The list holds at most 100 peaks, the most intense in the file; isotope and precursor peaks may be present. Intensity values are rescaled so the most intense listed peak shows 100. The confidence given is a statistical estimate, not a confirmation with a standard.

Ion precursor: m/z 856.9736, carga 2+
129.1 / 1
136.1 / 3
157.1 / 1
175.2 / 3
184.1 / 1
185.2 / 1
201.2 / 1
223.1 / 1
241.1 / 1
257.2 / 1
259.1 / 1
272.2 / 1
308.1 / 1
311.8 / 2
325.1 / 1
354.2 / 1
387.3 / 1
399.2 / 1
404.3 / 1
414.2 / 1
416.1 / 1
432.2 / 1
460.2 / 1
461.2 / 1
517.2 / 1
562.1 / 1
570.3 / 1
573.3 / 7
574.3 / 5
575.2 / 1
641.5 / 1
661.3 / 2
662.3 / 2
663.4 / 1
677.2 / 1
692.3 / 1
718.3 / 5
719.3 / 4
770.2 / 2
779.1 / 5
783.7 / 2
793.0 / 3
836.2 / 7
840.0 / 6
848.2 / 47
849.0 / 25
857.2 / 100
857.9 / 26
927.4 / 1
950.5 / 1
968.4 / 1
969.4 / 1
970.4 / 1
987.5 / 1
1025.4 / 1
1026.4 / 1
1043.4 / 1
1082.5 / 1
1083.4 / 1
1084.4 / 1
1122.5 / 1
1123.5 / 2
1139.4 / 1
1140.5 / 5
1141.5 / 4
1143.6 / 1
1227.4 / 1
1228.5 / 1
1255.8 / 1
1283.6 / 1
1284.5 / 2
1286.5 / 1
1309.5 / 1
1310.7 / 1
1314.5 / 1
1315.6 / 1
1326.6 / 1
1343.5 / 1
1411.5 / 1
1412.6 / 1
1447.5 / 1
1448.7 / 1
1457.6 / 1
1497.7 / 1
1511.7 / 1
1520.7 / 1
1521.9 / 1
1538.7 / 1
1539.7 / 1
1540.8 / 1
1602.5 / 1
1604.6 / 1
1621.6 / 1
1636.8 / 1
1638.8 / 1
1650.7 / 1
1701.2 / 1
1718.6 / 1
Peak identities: 175.2 (y1), 387.3 (y3), 573.3 (y5), 1143.6 (y10), 570.3 (b5), 1025.4 (b9), 1140.5 (b10), 1122.5 (b10-H2O), 1123.5 (b10-NH3), 848.2 (p-H2O^2), 1026.4 (b9 isotope), 1141.5 (b10 isotope)
Peptide call: EIRGNRVTVDGEIVR
Posterior probability: 0.99
Close rivals: -
Modified residues: none | Monoisotopic mass: 1711.9329 Da | Intensity explained: 24% | Bond coverage: 5 of 14 | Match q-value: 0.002 | Observed mass: 1711.933 Da | Residues whose order the peaks leave open: E1-N5, R6-V9, G11-E12, I13-V14

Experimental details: Peptides were produced with trypsin as the protease. Instrument: Orbitrap Fusion (fragmentation by HCD). MS2 resolution: low (0.5 m/z tolerance).